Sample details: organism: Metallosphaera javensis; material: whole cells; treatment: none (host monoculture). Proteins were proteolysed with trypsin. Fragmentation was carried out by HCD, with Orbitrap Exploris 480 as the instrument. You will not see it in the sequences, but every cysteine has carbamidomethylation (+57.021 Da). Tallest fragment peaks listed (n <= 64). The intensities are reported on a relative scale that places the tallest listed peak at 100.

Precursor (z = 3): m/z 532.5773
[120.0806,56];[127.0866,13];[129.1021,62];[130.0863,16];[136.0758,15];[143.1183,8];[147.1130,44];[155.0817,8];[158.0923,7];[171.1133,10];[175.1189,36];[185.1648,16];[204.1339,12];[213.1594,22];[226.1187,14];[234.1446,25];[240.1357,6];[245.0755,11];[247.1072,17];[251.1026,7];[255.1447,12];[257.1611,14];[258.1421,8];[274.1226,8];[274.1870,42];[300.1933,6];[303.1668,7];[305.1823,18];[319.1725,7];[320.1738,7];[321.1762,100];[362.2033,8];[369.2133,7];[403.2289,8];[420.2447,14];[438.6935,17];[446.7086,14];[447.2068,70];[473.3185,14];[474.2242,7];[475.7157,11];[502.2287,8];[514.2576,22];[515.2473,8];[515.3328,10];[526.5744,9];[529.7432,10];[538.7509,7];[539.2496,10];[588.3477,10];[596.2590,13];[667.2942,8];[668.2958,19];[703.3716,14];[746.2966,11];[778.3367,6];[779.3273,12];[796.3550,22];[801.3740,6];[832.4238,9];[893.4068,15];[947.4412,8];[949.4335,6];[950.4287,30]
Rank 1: QYLDEDEDDLRGK, firm
Mods: none | Precursor mass error: -0.6 ppm | Explained intensity: 24% | Precursor neutral mass: 1594.710 Da | Order not fixed by the main ion series: Q1-L3, D6-E7, L10-R11
Peak labels:
129.1021	y1-H2O
147.1130	y1
130.0863	y1-NH3
136.0758	immonium Y
473.3185	y4
703.3716	y6
596.2590	y10 2+
204.1339	y2
746.2966	b6-H2O
588.3477	y5
529.7432	y9-H2O 2+
526.5744	prec-H2O 3+
947.4412	y8
502.2287	b4-H2O
474.2242	y8 2+
538.7509	y9 2+